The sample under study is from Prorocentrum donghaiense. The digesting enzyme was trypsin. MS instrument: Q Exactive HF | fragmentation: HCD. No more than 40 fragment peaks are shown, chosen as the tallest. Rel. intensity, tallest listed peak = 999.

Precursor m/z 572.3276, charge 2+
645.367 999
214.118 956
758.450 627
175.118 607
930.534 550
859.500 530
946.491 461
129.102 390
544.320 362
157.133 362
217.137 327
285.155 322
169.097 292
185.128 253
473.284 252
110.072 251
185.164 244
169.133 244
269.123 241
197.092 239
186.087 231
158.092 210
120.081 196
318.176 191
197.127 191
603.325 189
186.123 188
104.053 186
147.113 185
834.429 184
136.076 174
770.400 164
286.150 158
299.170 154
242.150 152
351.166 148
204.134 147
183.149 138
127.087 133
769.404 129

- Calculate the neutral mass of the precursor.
  Evaluating 2 × (m/z − 1.00728) gives 1142.641 Da.

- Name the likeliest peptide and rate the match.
  VNATLTAAVQR
Match probability: 0.99
Other contenders: none in contention

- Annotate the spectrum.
  158.092 -> y1-NH3, 175.118 -> y1, 186.087 -> int NA, 186.123 -> a2, 197.092 -> b2-NH3, 214.118 -> b2, 242.150 -> int AAV, 285.155 -> b3, 286.150 -> y2-NH3, 299.170 -> int AVQ, 473.284 -> y4, 544.320 -> y5, 645.367 -> y6, 758.450 -> y7, 859.500 -> y8, 930.534 -> y9